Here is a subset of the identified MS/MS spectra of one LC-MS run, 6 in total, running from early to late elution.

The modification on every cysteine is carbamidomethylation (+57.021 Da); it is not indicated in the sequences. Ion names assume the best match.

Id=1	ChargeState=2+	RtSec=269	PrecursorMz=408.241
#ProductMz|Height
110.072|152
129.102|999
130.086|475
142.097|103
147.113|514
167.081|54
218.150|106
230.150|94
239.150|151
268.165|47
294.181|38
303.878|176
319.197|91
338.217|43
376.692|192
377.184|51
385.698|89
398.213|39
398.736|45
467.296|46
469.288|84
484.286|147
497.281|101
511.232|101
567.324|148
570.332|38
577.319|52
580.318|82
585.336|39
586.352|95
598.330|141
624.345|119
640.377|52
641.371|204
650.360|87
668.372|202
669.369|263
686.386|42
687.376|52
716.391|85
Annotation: 147.113 is y1; 218.150 is y2; 319.197 is y3; 398.213 is b4; 497.281 is b5; 598.330 is b6; 669.369 is b7; 129.102 is y1-H2O; 130.086 is y1-NH3; 580.318 is b6-H2O; 469.288 is a5; 570.332 is a6; 641.371 is a7
Likeliest peptide: RGPSVTAK
Confidence: 0.98
Intensity explained: 56% | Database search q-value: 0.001 | Species: Homo sapiens | Precursor neutral mass: 814.467 Da

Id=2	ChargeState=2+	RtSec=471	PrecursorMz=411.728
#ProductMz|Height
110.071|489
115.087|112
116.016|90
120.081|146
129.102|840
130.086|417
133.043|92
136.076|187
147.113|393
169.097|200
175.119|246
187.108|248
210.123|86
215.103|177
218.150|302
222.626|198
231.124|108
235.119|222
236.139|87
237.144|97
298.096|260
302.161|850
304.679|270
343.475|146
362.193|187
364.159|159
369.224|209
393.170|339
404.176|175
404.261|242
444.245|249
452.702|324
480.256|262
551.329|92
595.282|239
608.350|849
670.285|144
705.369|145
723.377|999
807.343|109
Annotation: 147.113 is y1; 404.261 is y3; 551.329 is y4; 608.350 is y5; 304.679 is y5++; 723.377 is y6; 362.193 is y6++; 215.103 is b2; 129.102 is y1-H2O; 130.086 is y1-NH3; 705.369 is y6-H2O; 187.108 is a2; 120.081 is imm F
Likeliest peptide: VDGFTRK
Confidence: 0.99
Intensity explained: 46% | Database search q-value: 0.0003 | Species: Homo sapiens | Precursor neutral mass: 821.441 Da

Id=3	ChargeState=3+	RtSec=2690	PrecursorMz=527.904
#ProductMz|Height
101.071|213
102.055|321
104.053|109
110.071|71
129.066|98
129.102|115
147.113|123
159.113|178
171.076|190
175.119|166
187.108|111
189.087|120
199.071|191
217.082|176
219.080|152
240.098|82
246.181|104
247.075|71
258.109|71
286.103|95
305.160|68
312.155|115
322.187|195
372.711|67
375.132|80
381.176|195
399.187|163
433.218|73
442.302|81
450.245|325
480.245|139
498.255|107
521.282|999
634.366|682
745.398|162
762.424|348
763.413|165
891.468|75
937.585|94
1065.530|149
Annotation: 147.113 is y1; 246.181 is y2; 247.075 is b2; 375.132 is b3; 129.102 is y1-H2O; 745.398 is y7-H2O; 219.080 is a2; 101.071 is imm Q; 102.055 is imm E; 104.053 is imm M
Likeliest peptide: DMQPSMESDMALVK
Confidence: 0.90
Intensity explained: 21% | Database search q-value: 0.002 | Species: Homo sapiens | Precursor neutral mass: 1580.690 Da
Probably co-isolated: ESISVSSEQLAQFR/3 at m/z 527.60, with 175.119 is y1; 217.082 is b2; 322.187 is y2; 450.245 is y3; 521.282 is y4; 634.366 is y5; 762.424 is y6; 891.468 is y7; 1065.530 is y9

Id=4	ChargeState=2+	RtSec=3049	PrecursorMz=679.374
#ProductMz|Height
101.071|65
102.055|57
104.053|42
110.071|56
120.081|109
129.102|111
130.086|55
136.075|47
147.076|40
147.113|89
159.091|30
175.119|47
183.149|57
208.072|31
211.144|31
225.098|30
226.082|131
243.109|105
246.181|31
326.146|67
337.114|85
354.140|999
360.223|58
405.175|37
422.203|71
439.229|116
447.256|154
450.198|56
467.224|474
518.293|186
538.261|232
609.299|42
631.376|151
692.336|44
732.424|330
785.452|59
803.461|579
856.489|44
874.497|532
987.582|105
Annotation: 147.113 is y1; 246.181 is y2; 360.223 is y3; 447.256 is y4; 518.293 is y5; 631.376 is y6; 732.424 is y7; 803.461 is y8; 874.497 is y9; 987.582 is y10; 243.109 is b2; 129.102 is y1-H2O; 130.086 is y1-NH3; 785.452 is y8-H2O; 856.489 is y9-H2O; 225.098 is b2-H2O; 226.082 is b2-NH3; 354.140 is b3-NH3; 467.224 is b4-NH3; 538.261 is b5-NH3; 609.299 is b6-NH3; 101.071 is a1
Likeliest peptide: QNQLAATLASNVK
Confidence: 0.99
Intensity explained: 82% | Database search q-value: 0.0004 | Species: Homo sapiens | Precursor neutral mass: 1356.733 Da

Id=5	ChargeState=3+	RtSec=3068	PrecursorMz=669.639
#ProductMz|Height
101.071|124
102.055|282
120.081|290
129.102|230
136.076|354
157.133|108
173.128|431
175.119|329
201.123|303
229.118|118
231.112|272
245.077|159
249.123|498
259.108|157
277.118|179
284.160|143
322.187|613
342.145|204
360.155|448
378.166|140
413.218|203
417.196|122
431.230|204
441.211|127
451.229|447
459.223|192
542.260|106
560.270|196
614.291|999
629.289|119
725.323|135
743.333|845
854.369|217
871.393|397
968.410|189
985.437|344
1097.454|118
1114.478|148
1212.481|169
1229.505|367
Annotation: 175.119 is y1; 322.187 is y2; 451.229 is y3; 614.291 is y4; 743.333 is y5; 871.393 is y6; 985.437 is y7; 1114.478 is y8; 1229.505 is y9; 277.118 is b2; 378.166 is b3; 725.323 is y5-H2O; 854.369 is y6-NH3; 968.410 is y7-NH3; 1097.454 is y8-NH3; 1212.481 is y9-NH3; 259.108 is b2-H2O; 360.155 is b3-H2O; 459.223 is b4-H2O; 560.270 is b5-H2O; 102.055 is a1; 249.123 is a2; 173.128 is int(TV-CO); 201.123 is int(TV); 229.118 is int(LD); 245.077 is int(DE); 417.196 is int(TSLD); 101.071 is imm Q; 120.081 is imm F; 136.076 is imm Y
Likeliest peptide: EFTVTSLDENQEYEFR
Confidence: 0.99
Intensity explained: 84% | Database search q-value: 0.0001 | Species: Homo sapiens | Precursor neutral mass: 2005.895 Da

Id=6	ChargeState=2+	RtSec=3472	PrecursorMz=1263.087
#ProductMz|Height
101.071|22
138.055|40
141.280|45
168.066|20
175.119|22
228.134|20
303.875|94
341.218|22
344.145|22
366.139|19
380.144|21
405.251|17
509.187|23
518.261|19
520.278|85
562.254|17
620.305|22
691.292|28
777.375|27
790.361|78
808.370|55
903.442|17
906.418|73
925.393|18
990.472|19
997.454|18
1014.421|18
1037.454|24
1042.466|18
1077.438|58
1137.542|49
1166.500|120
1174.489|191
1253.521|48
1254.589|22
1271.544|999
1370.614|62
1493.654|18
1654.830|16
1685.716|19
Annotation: 1077.438 is y9; 1174.489 is y10; 1271.544 is y11; 1370.614 is y12; 808.370 is b7; 562.254 is b5-H2O; 691.292 is b6-H2O; 790.361 is b7-H2O; 903.442 is b8-H2O; 990.472 is b9-H2O; 1137.542 is b10-H2O; 344.145 is int(DEV); 380.144 is int(TYD); 405.251 is int(PPPL); 509.187 is int(TYDE); 520.278 is int(PPPLD); 101.071 is imm Q
Likeliest peptide: SLTYDEVISFVPPPLDQEEMES
Confidence: 0.90
Intensity explained: 70% | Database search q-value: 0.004 | Species: Homo sapiens | Precursor neutral mass: 2524.159 Da

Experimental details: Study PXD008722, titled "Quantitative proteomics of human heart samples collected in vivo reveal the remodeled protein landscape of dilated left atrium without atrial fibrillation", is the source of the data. The sample was sourced from Homo sapiens. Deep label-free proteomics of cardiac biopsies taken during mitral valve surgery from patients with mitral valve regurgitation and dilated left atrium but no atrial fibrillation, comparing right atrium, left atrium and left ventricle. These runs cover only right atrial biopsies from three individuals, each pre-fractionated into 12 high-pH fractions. Peptides were produced with trypsin as the protease. The measurements used Q Exactive as the mass spectrometer and HCD for fragmentation.